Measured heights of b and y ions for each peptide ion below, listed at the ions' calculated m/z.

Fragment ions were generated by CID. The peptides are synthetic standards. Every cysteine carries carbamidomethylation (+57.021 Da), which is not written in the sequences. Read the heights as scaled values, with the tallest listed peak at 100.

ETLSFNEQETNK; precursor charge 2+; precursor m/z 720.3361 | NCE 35
231.098	2	b(2)
261.156	8	y(2)
344.182	4	b(3)
362.203	19	y(3)
431.214	6	b(4)
491.246	27	y(4)
505.233	4	y(8)(2+)
548.749	22	y(9)(2+)
578.282	5	b(5)
605.291	55	y(10)(2+)
619.305	31	y(5)
655.815	4	y(11)(2+)
692.325	9	b(6)
748.347	32	y(6)
821.368	4	b(7)
862.390	100	y(7)
949.426	5	b(8)
1009.458	54	y(8)
1078.469	11	b(9)
1096.491	70	y(9)
1179.516	3	b(10)
1209.575	11	y(10)
1293.559	6	b(11)

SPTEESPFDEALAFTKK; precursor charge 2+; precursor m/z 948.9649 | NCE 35
376.255	9	y(3)
415.182	7	b(4)
523.324	18	y(4)
544.225	16	b(5)
585.314	4	y(10)(2+)
594.361	18	y(5)
631.257	15	b(6)
633.840	5	y(11)(2+)
677.356	13	y(12)(2+)
707.445	15	y(6)
728.310	2	b(7)
741.877	9	y(13)(2+)
778.482	15	y(7)
806.399	18	y(14)(2+)
856.923	18	y(15)(2+)
875.378	9	b(8)
905.449	31	y(16)(2+)
907.525	58	y(8)
990.405	22	b(9)
1022.552	9	y(9)
1119.448	9	b(10)
1169.620	7	y(10)
1190.485	9	b(11)
1266.673	100	y(11)
1303.569	5	b(12)
1353.705	56	y(12)
1374.606	11	b(13)
1482.747	16	y(13)
1521.674	11	b(14)
1611.790	5	y(14)
1622.722	4	b(15)
1712.838	4	y(15)
1750.817	4	b(16)

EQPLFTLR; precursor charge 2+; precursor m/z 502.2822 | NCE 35
175.119	3	y(1)
258.108	16	b(2)
288.203	9	y(2)
373.732	100	y(6)(2+)
389.251	78	y(3)
536.319	43	y(4)
615.314	1	b(5)
649.403	2	y(5)
746.456	76	y(6)

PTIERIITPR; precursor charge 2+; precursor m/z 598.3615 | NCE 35
175.119	9	y(1)
199.108	9	b(2)
272.172	31	y(2)
299.171	2	b(5)(2+)
300.197	3	y(5)(2+)
312.192	13	b(3)
355.713	9	b(6)(2+)
373.219	24	y(3)
378.248	100	y(6)(2+)
412.255	4	b(7)(2+)
441.234	34	b(4)
442.769	26	y(7)(2+)
462.779	5	b(8)(2+)
486.303	39	y(4)
499.311	22	y(8)(2+)
511.306	10	b(9)(2+)
549.835	36	y(9)(2+)
599.388	2	y(5)
710.420	20	b(6)
755.489	12	y(6)
823.504	48	b(7)
884.531	4	y(7)
924.551	44	b(8)
997.615	1	y(8)
1021.604	15	b(9)

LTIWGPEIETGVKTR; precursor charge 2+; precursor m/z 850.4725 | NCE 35
276.167	3	y(2)
328.223	3	b(3)
404.262	9	y(3)
452.267	2	y(8)(2+)
503.330	5	y(4)
514.302	10	b(4)
560.352	8	y(5)
565.314	18	y(10)(2+)
571.324	11	b(5)
593.825	30	y(11)(2+)
661.399	27	y(6)
668.377	3	b(6)
686.865	96	y(12)(2+)
712.893	9	b(13)(2+)
743.407	35	y(13)(2+)
763.417	2	b(14)(2+)
790.442	29	y(7)
793.930	11	y(14)(2+)
797.419	7	b(7)
903.526	15	y(8)
910.503	6	b(8)
1032.568	5	y(9)
1039.546	3	b(9)
1129.621	90	y(10)
1140.594	2	b(10)
1186.643	100	y(11)
1197.615	1	b(11)
1296.683	5	b(12)
1372.722	23	y(12)
1424.778	4	b(13)
1485.806	2	y(13)
1525.826	6	b(14)

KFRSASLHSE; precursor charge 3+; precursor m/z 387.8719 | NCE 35
148.060	16	y(1)
216.640	11	b(3)(2+)
235.092	49	y(2)
286.637	4	y(5)(2+)
295.674	3	b(5)(2+)
339.190	49	b(6)(2+)
372.151	7	y(3)
395.732	2	b(7)(2+)
443.723	7	y(8)(2+)
464.262	100	b(8)(2+)
485.235	3	y(4)
507.778	51	b(9)(2+)
517.257	91	y(9)(2+)
572.267	2	y(5)

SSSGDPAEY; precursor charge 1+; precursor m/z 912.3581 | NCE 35
311.124	2	y(2)
434.152	2	b(5)
479.214	66	y(4)
531.205	1	b(6)
594.241	2	y(5)
602.242	27	b(7)
651.262	2	y(6)
731.284	100	b(8)
738.294	14	y(7)

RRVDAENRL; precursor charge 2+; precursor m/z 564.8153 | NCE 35
264.156	3	b(4)(2+)
288.203	6	y(2)
402.246	28	y(3)
412.278	3	b(3)
486.765	25	y(8)(2+)
499.268	100	b(8)(2+)
527.305	41	b(4)
531.289	3	y(4)
598.342	6	b(5)
602.326	47	y(5)
717.353	6	y(6)
727.385	9	b(6)
816.421	3	y(7)
841.427	6	b(7)

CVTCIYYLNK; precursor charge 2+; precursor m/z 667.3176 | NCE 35
260.106	15	b(2)
261.156	8	y(2)
361.154	9	b(3)
374.240	11	y(3)
521.185	4	b(4)
537.303	32	y(4)
634.269	12	b(5)
700.366	35	y(5)
797.332	14	b(6)
813.451	12	y(6)
960.395	10	b(7)
973.481	23	y(7)
1073.479	12	b(8)
1074.529	100	y(8)
1187.522	6	b(9)

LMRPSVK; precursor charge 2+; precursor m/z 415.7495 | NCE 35
147.113	17	y(1)
245.132	3	b(2)
246.181	3	y(2)
293.687	2	y(5)(2+)
333.213	2	y(3)
342.697	2	b(6)(2+)
359.207	6	y(6)(2+)
401.233	23	b(3)
430.266	14	y(4)
585.318	12	b(5)
586.367	23	y(5)
684.386	100	b(6)
717.408	10	y(6)

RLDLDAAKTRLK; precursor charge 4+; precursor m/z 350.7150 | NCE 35
147.113	2	y(1)
193.113	1	b(3)(2+)
239.497	3	y(6)(3+)
259.176	3	y(4)(2+)
260.197	1	y(2)
263.176	76	y(7)(3+)
270.192	10	b(2)
301.519	27	y(8)(3+)
307.169	5	b(5)(2+)
323.224	13	y(5)(2+)
328.854	2	b(9)(3+)
339.213	65	y(9)(3+)
358.742	20	y(6)(2+)
378.206	1	b(7)(2+)
380.888	2	b(10)(3+)
385.219	100	b(3)
394.261	82	y(7)(2+)
416.298	1	y(3)
418.582	6	b(11)(3+)
442.253	1	b(8)(2+)
451.775	81	y(8)(2+)
498.303	32	b(4)
508.317	10	y(9)(2+)
517.346	8	y(4)
565.830	1	y(10)(2+)
613.330	21	b(5)
645.441	1	y(5)
684.367	1	b(6)

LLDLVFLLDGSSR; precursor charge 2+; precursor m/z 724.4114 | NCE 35
227.175	2	b(2)
262.151	5	y(2)
342.202	12	b(3)
349.183	7	y(3)
406.204	28	y(4)
455.286	10	b(4)
521.231	65	y(5)
554.355	36	b(5)
634.315	49	y(6)
701.423	26	b(6)
747.400	31	y(7)
814.507	43	b(7)
894.468	100	y(8)
927.591	45	b(8)
993.536	24	y(9)
1042.618	22	b(9)
1099.640	9	b(10)
1106.620	4	y(10)
1186.672	9	b(11)
1221.647	11	y(11)
1273.704	1	b(12)

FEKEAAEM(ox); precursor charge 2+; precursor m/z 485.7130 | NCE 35
166.053	57	y(1)
267.632	7	b(4)(2+)
277.118	83	b(2)
295.096	19	y(2)
303.150	2	b(5)(2+)
338.669	4	b(6)(2+)
366.133	24	y(3)
403.190	20	b(7)(2+)
405.213	9	b(3)
412.179	9	y(7)(2+)
437.170	17	y(4)
534.256	9	b(4)
566.213	13	y(5)
605.293	28	b(5)
676.330	54	b(6)
694.308	94	y(6)
805.373	100	b(7)
823.350	13	y(7)